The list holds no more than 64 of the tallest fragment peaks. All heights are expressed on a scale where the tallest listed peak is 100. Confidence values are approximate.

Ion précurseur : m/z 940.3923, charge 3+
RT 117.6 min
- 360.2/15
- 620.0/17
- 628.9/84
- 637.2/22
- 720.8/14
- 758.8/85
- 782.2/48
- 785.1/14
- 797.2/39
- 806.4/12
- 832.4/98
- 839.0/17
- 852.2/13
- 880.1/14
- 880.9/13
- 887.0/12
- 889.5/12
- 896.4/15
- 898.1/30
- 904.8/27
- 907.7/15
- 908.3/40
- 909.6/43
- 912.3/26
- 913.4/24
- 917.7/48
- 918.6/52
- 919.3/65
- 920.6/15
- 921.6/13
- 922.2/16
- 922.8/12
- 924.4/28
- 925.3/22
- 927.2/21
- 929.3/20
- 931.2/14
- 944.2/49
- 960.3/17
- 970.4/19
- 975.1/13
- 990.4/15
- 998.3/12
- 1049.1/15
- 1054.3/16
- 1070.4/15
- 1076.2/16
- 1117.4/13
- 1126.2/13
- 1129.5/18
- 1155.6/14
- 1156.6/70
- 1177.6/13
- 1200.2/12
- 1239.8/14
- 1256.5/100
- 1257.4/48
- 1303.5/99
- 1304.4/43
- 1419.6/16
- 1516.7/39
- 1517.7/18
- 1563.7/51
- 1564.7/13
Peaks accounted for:
| m/z | ion |
|---|---|
| 782.2 | y6 |
| 929.3 | y7 +F |
| 1256.5 | y10 +PDD |
| 628.9 | y10++ |
| 1419.6 | y11 +Y |
| 1516.7 | y12 +P |
| 758.8 | y12++ |
| 832.4 | y13++ +F |
| 637.2 | b3 +(+229.16)-EM(+15.99)M |
| 797.2 | b4 +C(+57.02) |
| 944.2 | b5 +F |
| 1156.6 | b7 +PD |
| 1303.5 | b8 +F |
| 1563.7 | b10 +PY |
| 912.3 | y7-NH3 |
| 1257.4 | y10 isotope |
| 1304.4 | b8 isotope |
| 1517.7 | y12 isotope |
| 1564.7 | b10 isotope |
Sequences that fit:
  (+229.16)-EM(+15.99)MC(+57.02)FPDFPYPDDFPNFMHH | 0.60
  (+229.16)-EMM(+15.99)C(+57.02)FPDFPYPDDFPNFMHH | 0.35
Too few site-determining ions to place the modification firmly.
Source protein: Flavin-containing monooxygenase 3 (Fmo3, P97501) | Residues: 65-84 | Taxon: Mus musculus | Neutral mass: 2818.155 Da

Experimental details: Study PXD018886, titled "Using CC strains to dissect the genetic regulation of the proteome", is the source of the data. The biological source of the sample is Mus musculus. Conditions of this sample: material: liver; strain: Collaborative Cross inbred strains (mixed); mixed: 10 Collaborative Cross mice of both sexes plus pooled reference channel. The proteins were cleaved with trypsin. Fragment spectra were generated by CID and measured on Orbitrap Fusion Lumos. Fragment tolerance: 0.5 m/z.